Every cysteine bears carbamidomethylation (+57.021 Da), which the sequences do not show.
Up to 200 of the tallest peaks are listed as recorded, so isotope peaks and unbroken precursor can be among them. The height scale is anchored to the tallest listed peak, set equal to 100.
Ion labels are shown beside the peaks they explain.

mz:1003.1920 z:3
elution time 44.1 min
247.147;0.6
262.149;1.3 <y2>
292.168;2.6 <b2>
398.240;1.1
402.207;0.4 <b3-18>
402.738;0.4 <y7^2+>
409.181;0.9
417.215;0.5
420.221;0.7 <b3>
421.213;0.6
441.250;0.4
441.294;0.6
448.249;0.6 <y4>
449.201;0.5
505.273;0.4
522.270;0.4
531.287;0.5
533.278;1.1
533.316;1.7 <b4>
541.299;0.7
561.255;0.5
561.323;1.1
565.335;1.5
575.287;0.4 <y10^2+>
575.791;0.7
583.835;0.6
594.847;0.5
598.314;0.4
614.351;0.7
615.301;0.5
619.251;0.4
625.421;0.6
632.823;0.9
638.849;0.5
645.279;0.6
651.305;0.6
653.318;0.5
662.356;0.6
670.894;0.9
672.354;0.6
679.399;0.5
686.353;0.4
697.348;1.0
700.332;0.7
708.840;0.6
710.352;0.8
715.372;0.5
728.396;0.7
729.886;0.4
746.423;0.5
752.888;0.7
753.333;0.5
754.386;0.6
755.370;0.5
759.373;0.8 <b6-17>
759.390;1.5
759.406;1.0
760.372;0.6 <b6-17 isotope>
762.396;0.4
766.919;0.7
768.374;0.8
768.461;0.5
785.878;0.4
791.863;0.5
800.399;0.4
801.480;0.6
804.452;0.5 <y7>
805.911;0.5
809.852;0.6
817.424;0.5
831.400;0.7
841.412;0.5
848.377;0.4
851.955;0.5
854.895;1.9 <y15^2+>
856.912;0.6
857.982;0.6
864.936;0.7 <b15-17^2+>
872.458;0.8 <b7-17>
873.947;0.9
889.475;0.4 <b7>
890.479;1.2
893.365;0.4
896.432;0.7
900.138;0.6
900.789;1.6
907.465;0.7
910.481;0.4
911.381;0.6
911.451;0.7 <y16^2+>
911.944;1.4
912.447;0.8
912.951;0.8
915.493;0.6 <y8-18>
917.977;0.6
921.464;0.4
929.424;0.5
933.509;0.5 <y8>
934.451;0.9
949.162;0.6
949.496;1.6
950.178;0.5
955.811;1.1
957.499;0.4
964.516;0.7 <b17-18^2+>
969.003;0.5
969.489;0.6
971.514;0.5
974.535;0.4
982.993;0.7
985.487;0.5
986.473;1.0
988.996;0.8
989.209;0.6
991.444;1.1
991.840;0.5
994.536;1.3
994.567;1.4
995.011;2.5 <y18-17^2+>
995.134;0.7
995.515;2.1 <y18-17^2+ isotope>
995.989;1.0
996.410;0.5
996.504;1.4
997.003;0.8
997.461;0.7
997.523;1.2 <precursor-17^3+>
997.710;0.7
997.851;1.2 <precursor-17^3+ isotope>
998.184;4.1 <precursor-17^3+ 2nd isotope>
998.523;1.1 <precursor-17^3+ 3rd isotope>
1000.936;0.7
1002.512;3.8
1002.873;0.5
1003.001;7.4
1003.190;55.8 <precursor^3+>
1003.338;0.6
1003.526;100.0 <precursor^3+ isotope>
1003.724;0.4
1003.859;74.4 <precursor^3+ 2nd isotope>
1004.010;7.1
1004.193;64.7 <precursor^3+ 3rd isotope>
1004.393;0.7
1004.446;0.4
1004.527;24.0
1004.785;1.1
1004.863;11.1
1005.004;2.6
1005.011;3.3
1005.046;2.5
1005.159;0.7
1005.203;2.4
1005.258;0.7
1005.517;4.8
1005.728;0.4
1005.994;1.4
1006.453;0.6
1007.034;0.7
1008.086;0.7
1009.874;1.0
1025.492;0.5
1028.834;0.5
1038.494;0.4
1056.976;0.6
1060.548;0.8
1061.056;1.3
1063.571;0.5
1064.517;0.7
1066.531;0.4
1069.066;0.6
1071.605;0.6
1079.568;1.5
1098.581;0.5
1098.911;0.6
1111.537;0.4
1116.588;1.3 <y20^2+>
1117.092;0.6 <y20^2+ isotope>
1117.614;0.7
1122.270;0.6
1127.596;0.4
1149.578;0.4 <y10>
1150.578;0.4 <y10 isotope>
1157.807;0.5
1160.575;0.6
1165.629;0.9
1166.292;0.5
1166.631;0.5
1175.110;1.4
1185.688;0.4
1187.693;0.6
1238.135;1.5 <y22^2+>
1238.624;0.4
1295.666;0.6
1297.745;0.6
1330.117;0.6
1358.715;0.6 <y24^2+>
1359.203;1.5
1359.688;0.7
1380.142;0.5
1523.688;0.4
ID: YKQLQDIIAILGMEELSEEDKLSVSR (moderate, 65%); YKQLQDIIAILGM[Oxidation]EELSEEDKLAVSR (very low, 25%)
Different peptides fit this precursor.

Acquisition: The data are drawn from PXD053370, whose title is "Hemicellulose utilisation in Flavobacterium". The sample was obtained from Flavobacterium sp. F52. The digesting enzyme was trypsin. Measurements were performed with Orbitrap Fusion as the instrument.